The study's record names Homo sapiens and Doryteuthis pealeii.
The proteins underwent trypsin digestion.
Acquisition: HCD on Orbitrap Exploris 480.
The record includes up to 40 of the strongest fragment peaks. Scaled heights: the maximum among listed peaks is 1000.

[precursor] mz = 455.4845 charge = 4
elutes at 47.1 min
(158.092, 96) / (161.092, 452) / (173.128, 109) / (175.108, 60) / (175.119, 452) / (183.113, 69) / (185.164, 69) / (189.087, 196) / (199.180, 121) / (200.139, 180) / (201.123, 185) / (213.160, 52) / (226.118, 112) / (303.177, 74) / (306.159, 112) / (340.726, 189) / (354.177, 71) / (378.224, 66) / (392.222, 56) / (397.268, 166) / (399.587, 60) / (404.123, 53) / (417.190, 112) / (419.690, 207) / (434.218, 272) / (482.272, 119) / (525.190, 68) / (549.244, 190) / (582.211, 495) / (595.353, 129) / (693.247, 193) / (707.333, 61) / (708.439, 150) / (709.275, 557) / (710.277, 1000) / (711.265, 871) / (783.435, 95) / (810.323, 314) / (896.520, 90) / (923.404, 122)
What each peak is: y1-NH3 at 158.092; a2 at 161.092; y1 at 175.119; internal IV-CO at 185.164; b2 at 189.087; internal IV at 213.160; internal PQ at 226.118; y2 at 303.177; internal PQQ at 354.177; b7 2+ at 392.222; internal PQQK at 482.272; y3 at 525.190; y4 at 582.211; internal PQQKL at 595.353; y5-H2O at 693.247; internal PQQKLI at 708.439; b7 at 783.435; y6 at 810.323; b8 at 896.520; y7 at 923.404
Proposed peptide: TSPQQKLIIVEGC[+119.0041]QR (90%)
Modified residues: cysteinylation on C13; Error: -2.1 ppm; Share of listed intensity explained: 42%